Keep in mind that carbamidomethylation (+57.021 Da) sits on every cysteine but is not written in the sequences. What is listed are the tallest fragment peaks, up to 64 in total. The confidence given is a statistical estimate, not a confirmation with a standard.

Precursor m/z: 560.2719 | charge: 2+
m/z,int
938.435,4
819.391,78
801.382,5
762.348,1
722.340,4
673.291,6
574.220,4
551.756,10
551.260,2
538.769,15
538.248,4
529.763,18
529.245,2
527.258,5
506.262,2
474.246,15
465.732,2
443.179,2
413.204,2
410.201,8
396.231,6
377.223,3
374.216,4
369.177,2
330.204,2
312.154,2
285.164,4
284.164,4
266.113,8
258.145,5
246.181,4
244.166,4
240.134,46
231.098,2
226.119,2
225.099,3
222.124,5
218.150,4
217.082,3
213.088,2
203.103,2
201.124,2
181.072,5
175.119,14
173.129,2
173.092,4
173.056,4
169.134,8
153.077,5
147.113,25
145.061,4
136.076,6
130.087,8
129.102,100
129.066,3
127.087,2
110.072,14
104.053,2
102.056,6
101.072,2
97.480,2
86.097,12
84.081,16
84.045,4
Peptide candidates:
* (+43.01)-EKPSEEMVK (firm)
Modified residues: carbamylation on the N-terminus
Molecular formula: C46H78N12O18S
Mass error: +1.3 ppm
Matched intensity: 57%
Bonds covered: 7 of 8
Observed mass: 1118.529 Da
Labelled peaks: 84.05: immonium E-H2O | 84.08: immonium K-NH3 | 102.06: immonium E | 104.05: immonium M | 129.10: y_1-H2O | 130.09: y_1-NH3 | 145.06: a_1 | 147.11: y_1 | 173.06: b_1 | 246.18: y_2 | 377.22: y_3 | 410.20: y_7 2+ | 443.18: int. PSEE | 465.73: y_8-NH3 2+ | 474.25: y_8 2+ | 506.26: y_4 | 551.76: precursor-NH3 2+ | 574.22: int. PSEEM | 673.29: int. PSEEMV | 722.34: y_6 | 801.38: y_7-H2O | 819.39: y_7

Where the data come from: The sample was taken from Homo sapiens. Recorded for this sample: strain: U2OS; treatment: hydroxyurea; time: 2 h; extract: His10-SUMO-2 conjugate purification (denaturing). The protease here was trypsin. The technique used to fragment the peptides was HCD.